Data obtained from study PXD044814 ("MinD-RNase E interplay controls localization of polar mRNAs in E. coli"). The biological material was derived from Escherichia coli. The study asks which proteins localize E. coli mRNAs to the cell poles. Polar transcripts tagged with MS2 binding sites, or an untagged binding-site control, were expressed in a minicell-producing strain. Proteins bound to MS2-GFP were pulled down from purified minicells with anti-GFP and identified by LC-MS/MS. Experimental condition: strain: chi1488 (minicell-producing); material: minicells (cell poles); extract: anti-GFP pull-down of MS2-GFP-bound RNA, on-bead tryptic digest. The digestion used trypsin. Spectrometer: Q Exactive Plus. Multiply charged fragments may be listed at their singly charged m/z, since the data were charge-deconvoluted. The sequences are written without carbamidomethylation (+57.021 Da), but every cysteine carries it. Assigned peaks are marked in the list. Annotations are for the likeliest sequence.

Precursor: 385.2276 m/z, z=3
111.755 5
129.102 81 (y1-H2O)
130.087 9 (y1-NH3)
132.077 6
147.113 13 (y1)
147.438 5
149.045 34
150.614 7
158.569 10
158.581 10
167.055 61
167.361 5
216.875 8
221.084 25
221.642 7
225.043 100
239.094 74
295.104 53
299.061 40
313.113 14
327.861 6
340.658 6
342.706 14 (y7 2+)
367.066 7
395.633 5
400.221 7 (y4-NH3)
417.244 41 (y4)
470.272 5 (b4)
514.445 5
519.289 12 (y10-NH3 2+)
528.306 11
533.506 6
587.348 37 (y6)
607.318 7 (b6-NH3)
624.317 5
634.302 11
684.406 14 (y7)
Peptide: VKNQPGINGVK [high]
Chemical formula: C50H88N16O15
Precursor error: -0.5 ppm
Explained intensity: 31%
Bonds covered: 4 of 10
From protein: Iron-sulfur cluster carrier protein (mrp, P0AF08)
Protein positions: 97-107